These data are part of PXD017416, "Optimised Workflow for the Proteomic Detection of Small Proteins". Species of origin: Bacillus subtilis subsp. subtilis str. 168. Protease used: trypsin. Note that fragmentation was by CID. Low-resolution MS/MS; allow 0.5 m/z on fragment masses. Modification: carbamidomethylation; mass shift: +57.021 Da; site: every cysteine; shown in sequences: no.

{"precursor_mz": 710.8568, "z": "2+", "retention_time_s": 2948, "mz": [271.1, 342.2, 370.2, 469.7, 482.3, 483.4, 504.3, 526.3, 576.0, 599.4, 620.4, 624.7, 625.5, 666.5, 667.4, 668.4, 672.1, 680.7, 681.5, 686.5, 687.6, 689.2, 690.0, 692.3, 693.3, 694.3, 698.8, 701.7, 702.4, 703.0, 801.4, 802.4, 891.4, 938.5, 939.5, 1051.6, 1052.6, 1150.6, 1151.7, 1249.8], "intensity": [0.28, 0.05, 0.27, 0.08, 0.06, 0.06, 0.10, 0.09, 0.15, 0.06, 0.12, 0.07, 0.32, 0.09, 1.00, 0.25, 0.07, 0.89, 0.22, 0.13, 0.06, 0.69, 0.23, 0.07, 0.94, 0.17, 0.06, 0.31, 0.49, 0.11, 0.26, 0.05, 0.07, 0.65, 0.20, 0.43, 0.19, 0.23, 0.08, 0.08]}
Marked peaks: {"599.4": "y5", "686.5": "y6", "801.4": "y7", "938.5": "y8", "469.7": "y8++", "1051.6": "y9", "526.3": "y9++", "1150.6": "y10", "576.0": "y10++", "1249.8": "y11", "625.5": "y11++", "271.1": "b2", "370.2": "b3", "483.4": "b4", "620.4": "b5", "891.4": "b8-H2O", "342.2": "a3", "701.7": "p-H2O++", "687.6": "y6 M+1", "802.4": "y7 M+1", "939.5": "y8 M+1", "1052.6": "y9 M+1", "1151.7": "y10 M+1"}
Possible identities: {"(carb)-QVVLHDSSYTTK": "fairly high, 90%"}
PTMs: carbamylation on the N-terminus; Calculated monoisotopic mass: 1419.6994 Da; Error: -0.3 ppm; Bond coverage: 7 of 11; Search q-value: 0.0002; Protein's organism: Bacillus subtilis; Neutral mass: 1419.699 Da